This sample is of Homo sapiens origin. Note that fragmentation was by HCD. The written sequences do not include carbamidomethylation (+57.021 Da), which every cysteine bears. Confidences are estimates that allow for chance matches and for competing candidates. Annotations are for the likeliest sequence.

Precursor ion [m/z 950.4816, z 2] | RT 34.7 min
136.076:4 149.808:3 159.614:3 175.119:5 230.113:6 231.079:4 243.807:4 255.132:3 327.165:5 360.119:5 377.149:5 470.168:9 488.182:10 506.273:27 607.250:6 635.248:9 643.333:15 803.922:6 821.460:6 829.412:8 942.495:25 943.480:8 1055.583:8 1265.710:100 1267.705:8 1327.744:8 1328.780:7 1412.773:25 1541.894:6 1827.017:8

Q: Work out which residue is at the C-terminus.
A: That is arginine (R).

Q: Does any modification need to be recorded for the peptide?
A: Yes (deamidation on Q4).

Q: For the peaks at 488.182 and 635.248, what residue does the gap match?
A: The difference is 147.066, which corresponds to phenylalanine (F), residue mass 147.068.

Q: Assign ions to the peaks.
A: {"y1": 175.119, "y4": 506.273, "y5": 643.333, "y6": 829.412, "y7": 942.495, "y8": 1055.583, "y10": 1265.710, "y11": 1412.773, "b4": 488.182, "b5": 635.248, "b4-H2O": 470.168, "a5": 607.250, "imm(Y)": 136.076}

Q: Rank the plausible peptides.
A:
1) CPTQ(deam)FPLILWHPYAR (prob. 99%)

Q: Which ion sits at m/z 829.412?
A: The peak at m/z 829.412 is y6: the last 6 residues (WHPYAR), charge 1+.

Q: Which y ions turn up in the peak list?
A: y1, y4, y5, y6, y7, y8, y10 and y11.